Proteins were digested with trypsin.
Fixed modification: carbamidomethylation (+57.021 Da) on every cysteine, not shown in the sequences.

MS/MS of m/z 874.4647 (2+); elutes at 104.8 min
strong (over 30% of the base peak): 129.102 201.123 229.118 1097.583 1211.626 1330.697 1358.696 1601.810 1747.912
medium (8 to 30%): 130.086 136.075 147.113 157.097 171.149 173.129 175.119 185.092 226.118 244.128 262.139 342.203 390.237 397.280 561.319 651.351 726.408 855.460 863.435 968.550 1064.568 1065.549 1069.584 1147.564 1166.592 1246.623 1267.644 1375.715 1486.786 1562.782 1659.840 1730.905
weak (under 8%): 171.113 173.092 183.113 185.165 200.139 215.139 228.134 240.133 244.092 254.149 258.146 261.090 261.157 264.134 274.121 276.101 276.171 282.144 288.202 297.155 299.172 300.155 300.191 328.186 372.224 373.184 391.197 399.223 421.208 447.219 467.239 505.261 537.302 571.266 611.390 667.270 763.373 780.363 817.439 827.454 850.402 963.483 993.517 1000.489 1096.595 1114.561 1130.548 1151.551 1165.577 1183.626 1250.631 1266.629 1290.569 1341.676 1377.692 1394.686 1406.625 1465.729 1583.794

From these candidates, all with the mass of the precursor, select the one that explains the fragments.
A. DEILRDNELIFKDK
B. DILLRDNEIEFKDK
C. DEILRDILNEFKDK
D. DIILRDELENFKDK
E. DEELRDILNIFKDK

D, sequence DIILRDELENFKDK. The matched b and y ions number 8 for A, 12 for B, 10 for C, 16 for D and 8 for E.

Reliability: 99%
Fragment assignments: 1747.912 is prec, 129.102 is y1-H2O, 1211.626 is b10, 1330.697 is a11, 1097.583 is b9, 201.123 is a2, 1358.696 is b11, 229.118 is b2, 1601.810 is b13, 262.139 is y2, 855.460 is b7, 1486.786 is b12, 1069.584 is a9, 147.113 is y1, 342.203 is b3, 390.237 is y3, 968.550 is b8, 130.086 is y1-NH3, 244.128 is y2-H2O, 726.408 is b6, 651.351 is y5, 1583.794 is b13-H2O, 1183.626 is a10, 372.224 is y3-H2O, 537.302 is y4, 1341.676 is b11-NH3, 391.197 is FKD internal, 611.390 is b5